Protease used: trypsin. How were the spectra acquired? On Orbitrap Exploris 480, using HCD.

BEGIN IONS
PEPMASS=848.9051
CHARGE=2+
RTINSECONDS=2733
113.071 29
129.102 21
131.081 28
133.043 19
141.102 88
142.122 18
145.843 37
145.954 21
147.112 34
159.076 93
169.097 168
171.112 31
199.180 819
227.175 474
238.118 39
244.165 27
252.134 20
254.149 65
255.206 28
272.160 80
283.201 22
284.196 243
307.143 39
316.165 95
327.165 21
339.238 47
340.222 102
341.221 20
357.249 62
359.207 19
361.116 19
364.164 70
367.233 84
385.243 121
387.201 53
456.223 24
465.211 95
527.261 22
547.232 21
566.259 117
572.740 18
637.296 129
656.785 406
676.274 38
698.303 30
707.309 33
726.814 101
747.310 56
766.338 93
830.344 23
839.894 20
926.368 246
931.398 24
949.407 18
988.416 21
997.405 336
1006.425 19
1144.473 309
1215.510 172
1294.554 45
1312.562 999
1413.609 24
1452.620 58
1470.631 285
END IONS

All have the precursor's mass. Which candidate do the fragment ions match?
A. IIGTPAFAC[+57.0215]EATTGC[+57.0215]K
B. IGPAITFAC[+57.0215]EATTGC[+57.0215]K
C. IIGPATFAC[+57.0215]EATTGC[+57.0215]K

A

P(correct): 0.99
Ions assigned: 129.102 = y1-18, 131.081 = GT-28 internal, 133.043 = imm C(cam), 141.102 = PA-28 internal, 147.112 = y1, 159.076 = GT internal, 169.097 = PA internal, 171.112 = IG internal, 199.180 = a2, 227.175 = b2, 254.149 = IGT-18 internal, 272.160 = IGT internal, 284.196 = b3, 307.143 = y2, 316.165 = PAF internal, 327.165 = GTPA internal, 357.249 = a4, 361.116 = AC[+57.0215]E internal, 364.164 = y3, 367.233 = b4-18, 385.243 = b4, 387.201 = PAFA internal, 465.211 = y4, 547.232 = PAFAC[+57.0215] internal, 566.259 = y5, 572.740 = y10^2+, 637.296 = y6, 656.785 = y12^2+, 676.274 = PAFAC[+57.0215]E internal, 698.303 = y13-18^2+, 707.309 = y13^2+, 726.814 = y14-18^2+, 766.338 = y7, 839.894 = prec-18^2+, 926.368 = y8, 997.405 = y9, 1144.473 = y10, 1215.510 = y11, 1294.554 = y12-18, 1312.562 = y12, 1413.609 = y13, 1452.620 = y14-18, 1470.631 = y14